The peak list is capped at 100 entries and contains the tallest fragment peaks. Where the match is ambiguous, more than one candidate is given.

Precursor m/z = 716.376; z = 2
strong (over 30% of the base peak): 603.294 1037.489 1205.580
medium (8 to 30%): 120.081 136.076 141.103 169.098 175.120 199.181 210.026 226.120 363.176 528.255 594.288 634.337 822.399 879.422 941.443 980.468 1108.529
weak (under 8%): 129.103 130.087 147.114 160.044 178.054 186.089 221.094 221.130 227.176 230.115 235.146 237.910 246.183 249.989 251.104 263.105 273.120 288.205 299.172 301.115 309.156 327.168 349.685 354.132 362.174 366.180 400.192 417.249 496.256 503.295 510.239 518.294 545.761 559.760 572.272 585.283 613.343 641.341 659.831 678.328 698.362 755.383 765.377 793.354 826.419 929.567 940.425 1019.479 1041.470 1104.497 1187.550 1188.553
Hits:
1. LIPAGTGGMMSQIR (confident)
Mods: none
Theoretical neutral mass: 1430.7374 Da
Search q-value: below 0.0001
Peaks accounted for: y12++ 603.294, y10+ 1037.489, y12+ 1205.580, y8+ 879.422, PA internal 169.098, y11+ 1108.529, y12-H2O++ 594.288, PA-CO internal 141.103, a2+ 199.181, PAG internal 226.120, y7+ 822.399, y9+ 980.468, y5+ 634.337, y1+ 175.120, PAGT internal 327.168, b2+ 227.176, y4+ 503.295, y6+ 765.377, y11-H2O++ 545.761, y10-H2O++ 510.239, y10-H2O+ 1019.479, y12-NH3+ 1188.553, y13++ 659.831, y2+ 288.205, GTGG internal 273.120, AGT internal 230.115
Probably co-isolated: RGADQIGGADYTFDC[Carbamidomethyl]TGNVK, charge 3, m/z 715.66; its peaks: y1+ 147.114, y2+ 246.183, y4+ 417.249, y5+ 518.294, b5+ 528.255, b6+ 641.341, y6+ 678.328, b7+ 698.362, b8+ 755.383, y7+ 793.354, b9+ 826.419, y8+ 940.425, b10+ 941.443, y9+ 1041.470

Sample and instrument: enzyme=trypsin. The mass spectrometer used for acquisition was Q Exactive.